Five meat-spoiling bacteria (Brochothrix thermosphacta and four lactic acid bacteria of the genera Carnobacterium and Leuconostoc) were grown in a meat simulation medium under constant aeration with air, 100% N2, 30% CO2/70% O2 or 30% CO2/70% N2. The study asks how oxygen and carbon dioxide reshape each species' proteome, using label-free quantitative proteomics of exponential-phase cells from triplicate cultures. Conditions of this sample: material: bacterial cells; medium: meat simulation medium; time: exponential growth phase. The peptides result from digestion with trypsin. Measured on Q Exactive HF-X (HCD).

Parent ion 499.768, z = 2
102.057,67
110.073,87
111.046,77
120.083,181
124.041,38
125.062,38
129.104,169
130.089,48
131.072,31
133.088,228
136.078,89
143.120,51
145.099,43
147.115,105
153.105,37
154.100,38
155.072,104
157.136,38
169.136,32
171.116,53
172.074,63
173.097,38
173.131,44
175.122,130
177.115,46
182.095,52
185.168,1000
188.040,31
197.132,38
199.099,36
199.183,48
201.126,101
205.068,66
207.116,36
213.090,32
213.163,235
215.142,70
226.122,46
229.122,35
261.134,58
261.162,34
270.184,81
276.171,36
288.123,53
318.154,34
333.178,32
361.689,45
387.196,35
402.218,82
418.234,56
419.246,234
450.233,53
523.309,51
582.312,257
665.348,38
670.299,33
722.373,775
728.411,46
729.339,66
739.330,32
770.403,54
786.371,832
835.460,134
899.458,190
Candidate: VLGM[+15.9949]YPFR, probability 99%
Modifications: oxidation on M4
Theoretical neutral mass: 997.5055 Da
Matched intensity: 65%
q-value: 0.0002
Protein's organism: Brochothrix thermosphacta
Observed mass: 997.521 Da
Fragment ions: immonium F (120.083); immonium Y (136.078); LG-CO internal (143.120); LG internal (171.116); y1+ (175.122); a2+ (185.168); GM[+15.9949] internal (205.068); b2+ (213.163); b3+ (270.184); LGM[+15.9949] internal (318.154); y3-NH3+ (402.218); y7-CH4SO++ (418.234); y3+ (419.246); y7++ (450.233); y4+ (582.312); y5-CH4SO+ (665.348); y6-CH4SO+ (722.373); y6+ (786.371); y7-CH4SO+ (835.460); y7+ (899.458)